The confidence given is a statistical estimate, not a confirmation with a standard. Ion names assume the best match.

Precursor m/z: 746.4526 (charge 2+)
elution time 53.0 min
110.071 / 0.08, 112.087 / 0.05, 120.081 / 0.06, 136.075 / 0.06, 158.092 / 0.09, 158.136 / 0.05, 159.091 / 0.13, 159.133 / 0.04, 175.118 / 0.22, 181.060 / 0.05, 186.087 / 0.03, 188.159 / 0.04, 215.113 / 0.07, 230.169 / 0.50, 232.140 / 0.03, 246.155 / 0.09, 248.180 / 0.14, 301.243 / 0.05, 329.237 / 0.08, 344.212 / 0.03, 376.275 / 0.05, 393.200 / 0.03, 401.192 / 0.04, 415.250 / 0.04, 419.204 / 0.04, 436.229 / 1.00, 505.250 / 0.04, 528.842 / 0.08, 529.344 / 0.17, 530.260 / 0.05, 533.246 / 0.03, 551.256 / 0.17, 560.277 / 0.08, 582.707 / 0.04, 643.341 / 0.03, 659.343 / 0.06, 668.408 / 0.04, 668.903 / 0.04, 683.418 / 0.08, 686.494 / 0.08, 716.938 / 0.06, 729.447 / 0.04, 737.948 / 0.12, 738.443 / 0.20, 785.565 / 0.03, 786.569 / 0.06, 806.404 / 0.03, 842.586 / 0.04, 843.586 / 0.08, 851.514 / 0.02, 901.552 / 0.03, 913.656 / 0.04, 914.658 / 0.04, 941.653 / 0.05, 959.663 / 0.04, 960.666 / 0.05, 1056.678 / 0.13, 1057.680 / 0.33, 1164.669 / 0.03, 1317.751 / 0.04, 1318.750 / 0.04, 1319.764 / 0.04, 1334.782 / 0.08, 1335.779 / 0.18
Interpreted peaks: imm(R-NH3) 112.087, imm(F) 120.081, y1-NH3 158.092, y1 175.118, y2-NH3 215.113, intact tag 230.169, y2 232.140, a1 301.243, b1 329.237, y4-NH3 419.204, y4 436.229, b6^2 528.842, y5 551.256, b2 686.494, b3 785.565, b4 842.586, a5 913.656, a5 iso1 914.658, b5 941.653, b6 1056.678
Candidate sequences:
  (tmt)-VK(tmt)VGVN(deam)GFGR, probability 0.99
Formula: C62[13C]8H116N16[15N]2O17
Calculated mass: 1490.8975 Da
Share of listed intensity explained: 48%
Cleavages seen: 8 of 9
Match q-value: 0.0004
Neutral mass: 1490.891 Da
Order not shown by the fragments: G7-F8

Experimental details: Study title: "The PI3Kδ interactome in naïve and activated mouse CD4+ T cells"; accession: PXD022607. The sample analysed here came from Mus musculus. Proteolytic enzyme: trypsin. Data were collected with HCD fragmentation on Q Exactive Plus.